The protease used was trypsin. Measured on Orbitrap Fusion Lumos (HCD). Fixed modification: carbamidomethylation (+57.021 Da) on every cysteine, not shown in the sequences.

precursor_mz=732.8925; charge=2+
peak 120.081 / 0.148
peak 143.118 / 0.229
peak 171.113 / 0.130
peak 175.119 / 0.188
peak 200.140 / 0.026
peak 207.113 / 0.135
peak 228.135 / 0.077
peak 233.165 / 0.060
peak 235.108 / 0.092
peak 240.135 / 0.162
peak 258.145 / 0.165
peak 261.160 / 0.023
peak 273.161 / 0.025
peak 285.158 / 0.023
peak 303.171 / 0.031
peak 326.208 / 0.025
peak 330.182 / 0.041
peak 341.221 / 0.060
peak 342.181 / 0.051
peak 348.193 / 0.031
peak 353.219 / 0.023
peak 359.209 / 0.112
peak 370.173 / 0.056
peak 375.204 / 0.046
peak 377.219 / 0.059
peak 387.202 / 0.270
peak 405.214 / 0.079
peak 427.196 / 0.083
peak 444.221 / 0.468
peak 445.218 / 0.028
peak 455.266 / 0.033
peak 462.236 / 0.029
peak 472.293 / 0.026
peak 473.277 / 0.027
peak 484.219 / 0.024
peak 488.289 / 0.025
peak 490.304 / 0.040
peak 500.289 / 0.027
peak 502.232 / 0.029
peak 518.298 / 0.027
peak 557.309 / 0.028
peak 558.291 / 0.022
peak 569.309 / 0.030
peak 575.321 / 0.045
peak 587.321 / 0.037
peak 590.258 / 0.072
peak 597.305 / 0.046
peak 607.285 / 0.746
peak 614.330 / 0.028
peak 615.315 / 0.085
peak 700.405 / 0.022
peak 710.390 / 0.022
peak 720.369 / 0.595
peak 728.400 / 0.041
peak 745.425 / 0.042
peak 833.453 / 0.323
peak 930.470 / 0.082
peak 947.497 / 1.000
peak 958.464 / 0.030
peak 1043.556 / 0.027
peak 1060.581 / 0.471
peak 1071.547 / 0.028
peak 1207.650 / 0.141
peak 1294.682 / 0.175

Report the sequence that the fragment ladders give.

With a charge of 2+, the precursor at m/z 732.8925 amounts to 1463.770 Da as a neutral molecule.

The y series goes from the C-terminus, and its starting value is water plus a proton (19.018):
y1 175.119: +156.101 = R
y3 387.202: +212.083 = a gap (could be D + P, in either order)
y4 444.221: +57.019 = G
y5 607.285: +163.064 = Y
y6 720.369: +113.084 = L/I
y7 833.453: +113.084 = L/I
y8 947.497: +114.044 = N
y9 1060.581: +113.084 = L/I
y10 1207.650: +147.069 = F
y11 1294.682: +87.032 = S
From the end of the y ladder to the whole peptide (MH+): 170.10 = a gap (could be A + V, or G + L/I, in either order)

The b-ion series, read from the N-terminus, with a start of 1.007 (one proton):
b2 171.113: +170.106 = a gap (could be A + V, or G + L/I, in either order)
b3 258.145: +87.032 = S
b4 405.214: +147.069 = F
b5 518.298: +113.084 = L/I
b7 745.425: +227.127 = a gap (could be A + R, or L/I + N, or Q + V, in either order)

That gives [gap 170.106]SFLNLLYG[gap 212.083]R; these steps do not settle the rest. L stands for leucine or isoleucine, which have the same mass.

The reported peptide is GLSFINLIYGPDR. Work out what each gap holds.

170.106: GL, 170.106 by calculation
212.083: PD, 212.080 by calculation
Total: 1463.777 Da calculated, 1463.770 Da from the precursor.

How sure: fairly high, 90%
Interpreted peaks:
| m/z | ion |
|---|---|
| 947.497 | y8 |
| 607.285 | y5 |
| 720.369 | y6 |
| 1060.581 | y9 |
| 444.221 | y4 |
| 833.453 | y7 |
| 387.202 | y3 |
| 143.118 | a2 |
| 175.119 | y1 |
| 1294.682 | y11 |
| 258.145 | b3 |
| 240.135 | b3-H2O |
| 120.081 | Imm-F |
| 1207.650 | y10 |
| 207.113 | internal SF-CO |
| 171.113 | b2 |
| 235.108 | internal SF |
| 615.315 | b6-NH3 |
| 427.196 | y4-NH3 |
| 930.470 | y8-NH3 |
| 405.214 | b4 |
| 228.135 | internal IN |
| 590.258 | y5-NH3 |
| 233.165 | internal FI-CO |
| 341.221 | internal INL |
| 377.219 | a4 |
| 370.173 | y3-NH3 |
| 375.204 | internal FIN |
| 745.425 | b7 |
| 728.400 | b7-NH3 |
| 330.182 | internal LSF-H2O |
| 490.304 | a5 |
| 348.193 | internal LSF |
| 462.236 | internal SFIN |
| 614.330 | b6-H2O |
| 518.298 | b5 |
| 500.289 | b5-H2O |
| 1043.556 | y9-NH3 |
| 200.140 | internal IN-CO |
| 488.289 | internal FINL |
| 261.160 | internal FI |